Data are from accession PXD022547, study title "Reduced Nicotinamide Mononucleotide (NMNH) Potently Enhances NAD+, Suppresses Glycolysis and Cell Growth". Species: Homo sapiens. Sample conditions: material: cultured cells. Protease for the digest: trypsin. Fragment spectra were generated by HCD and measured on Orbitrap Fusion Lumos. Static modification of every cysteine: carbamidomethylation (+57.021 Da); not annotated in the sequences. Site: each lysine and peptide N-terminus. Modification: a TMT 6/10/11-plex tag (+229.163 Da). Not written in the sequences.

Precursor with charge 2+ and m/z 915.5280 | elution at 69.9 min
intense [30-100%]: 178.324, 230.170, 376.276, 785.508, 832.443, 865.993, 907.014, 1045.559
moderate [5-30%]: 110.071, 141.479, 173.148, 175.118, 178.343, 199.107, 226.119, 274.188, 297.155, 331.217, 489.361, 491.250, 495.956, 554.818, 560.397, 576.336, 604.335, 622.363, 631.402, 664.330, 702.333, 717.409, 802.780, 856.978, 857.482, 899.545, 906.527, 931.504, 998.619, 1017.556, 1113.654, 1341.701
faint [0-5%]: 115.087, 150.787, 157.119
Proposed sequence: TCILDVNPQALK
Conf.: 99%
Chemical formula: C75[13C]8H142N18[15N]2O23S
Calculated monoisotopic mass: 1829.0487 Da
Mass error: -3.9 ppm
Intensity explained: 66%
Backbone bonds with an ion: 10 of 11
From protein: Protein PALS2 (PALS2, Q9NZW5)
Species: Homo sapiens
Measured neutral mass: 1829.041 Da
Residues the ladder does not order: P8-Q9
Labelled peaks:
internal-PQ	226.12
cleaved tag	230.17
internal-PQA	297.16
b1	331.22
y1	376.28
y2	489.36
b2	491.25
y3	560.40
a3	576.34
b3	604.34
b4	717.41
y5	785.51
b5	832.44
y6	899.55
precursor-H2O²⁺	906.53
precursor-NH3²⁺	907.01
b6	931.50
y7	998.62
a7	1017.56
b7	1045.56
y8	1113.65
b10	1341.70